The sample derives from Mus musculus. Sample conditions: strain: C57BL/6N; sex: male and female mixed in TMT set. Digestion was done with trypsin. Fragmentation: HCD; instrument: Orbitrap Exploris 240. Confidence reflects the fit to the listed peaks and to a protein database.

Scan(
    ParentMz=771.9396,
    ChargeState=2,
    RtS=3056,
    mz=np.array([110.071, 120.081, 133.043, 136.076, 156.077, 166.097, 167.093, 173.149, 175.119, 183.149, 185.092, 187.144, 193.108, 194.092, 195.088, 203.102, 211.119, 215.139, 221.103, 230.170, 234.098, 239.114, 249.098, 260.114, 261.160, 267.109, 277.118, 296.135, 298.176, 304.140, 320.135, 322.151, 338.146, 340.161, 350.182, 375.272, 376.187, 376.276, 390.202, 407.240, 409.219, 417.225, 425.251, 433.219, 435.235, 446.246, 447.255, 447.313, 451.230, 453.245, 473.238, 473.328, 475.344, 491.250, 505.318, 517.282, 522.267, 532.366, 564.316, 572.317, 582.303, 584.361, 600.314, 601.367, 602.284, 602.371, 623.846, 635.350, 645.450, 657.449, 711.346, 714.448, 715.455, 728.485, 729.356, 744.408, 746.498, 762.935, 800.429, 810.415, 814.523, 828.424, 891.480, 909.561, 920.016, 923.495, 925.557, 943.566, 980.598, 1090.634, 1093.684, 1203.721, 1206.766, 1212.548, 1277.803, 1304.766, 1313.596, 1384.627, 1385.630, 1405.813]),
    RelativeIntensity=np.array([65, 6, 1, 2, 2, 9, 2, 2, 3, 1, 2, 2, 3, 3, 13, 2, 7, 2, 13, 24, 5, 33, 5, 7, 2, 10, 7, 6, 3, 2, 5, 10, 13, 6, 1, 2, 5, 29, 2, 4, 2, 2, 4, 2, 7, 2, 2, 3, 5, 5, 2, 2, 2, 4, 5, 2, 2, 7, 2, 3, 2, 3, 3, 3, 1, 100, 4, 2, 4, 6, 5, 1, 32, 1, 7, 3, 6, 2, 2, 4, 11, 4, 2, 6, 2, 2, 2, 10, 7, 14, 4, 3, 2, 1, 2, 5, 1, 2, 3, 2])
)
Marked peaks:
* 602.371 = y(3)
* 110.071 = immonium H
* 239.114 = b(2)
* 715.455 = y(4)
* 376.276 = y(1)
* 230.170 = cleaved tag
* 1090.634 = y(7)
* 221.103 = b(2)-H2O
* 814.523 = y(5)
* 322.151 = b(3)-H2O
* 943.566 = y(6)
* 435.235 = b(4)-H2O
* 211.119 = a(2)
* 277.118 = int FE
* 729.356 = b(6)
* 120.081 = immonium F
* 340.161 = b(3)
* 1304.766 = y(9)
* 711.346 = b(6)-H2O
* 376.187 = int FEV
* 453.245 = b(4)
* 505.318 = y(2)
* 810.415 = b(7)-H2O
* 828.424 = b(7)
* 491.250 = int TIFE
* 425.251 = a(4)
* 600.314 = b(5)
* 1203.721 = y(8)
* 584.361 = y(3)-H2O
* 572.317 = a(5)
* 390.202 = int IFE
* 582.303 = b(5)-H2O
* 925.557 = y(6)-H2O
* 215.139 = int TI
* 762.935 = p-H2O²⁺
* 923.495 = b(8)-H2O
* 800.429 = a(7)
* 187.144 = int TI-CO
* 1405.813 = y(10)
* 185.092 = int TT-H2O
* 203.102 = int TT
* 261.160 = int IF
Call: HTTIFEVLPEK[TMT6plex]
Assignment confidence: 99%
PTMs: a TMT 6/10/11-plex tag on K11; Theoretical neutral mass: 1541.8656 Da; Matched intensity: 69%; Backbone bonds with an ion: 10 of 10; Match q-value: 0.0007; Residues the ladder does not order: none